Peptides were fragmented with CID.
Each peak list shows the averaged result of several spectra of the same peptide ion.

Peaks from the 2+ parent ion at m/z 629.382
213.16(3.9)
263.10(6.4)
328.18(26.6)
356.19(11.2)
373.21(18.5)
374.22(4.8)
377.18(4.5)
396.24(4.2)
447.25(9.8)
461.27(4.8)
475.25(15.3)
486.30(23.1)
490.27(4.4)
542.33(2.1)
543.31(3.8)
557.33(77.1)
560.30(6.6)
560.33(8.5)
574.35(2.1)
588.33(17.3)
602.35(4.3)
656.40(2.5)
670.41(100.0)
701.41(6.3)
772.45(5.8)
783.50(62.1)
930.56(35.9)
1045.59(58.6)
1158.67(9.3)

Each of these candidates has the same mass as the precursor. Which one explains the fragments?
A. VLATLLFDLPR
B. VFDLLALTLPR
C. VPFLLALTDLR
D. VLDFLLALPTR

Choice D (VLDFLLALPTR).

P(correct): 99%
Interpreted peaks:
373.21 → y3+
486.30 → y4+
557.33 → y5+
670.41 → y6+
783.50 → y7+
930.56 → y8+
1045.59 → y9+
1158.67 → y10+
213.16 → b2+
328.18 → b3+
475.25 → b4+
588.33 → b5+
701.41 → b6+
772.45 → b7+
356.19 → y3-NH3+
447.25 → a4+
560.33 → a5+
263.10 → int DF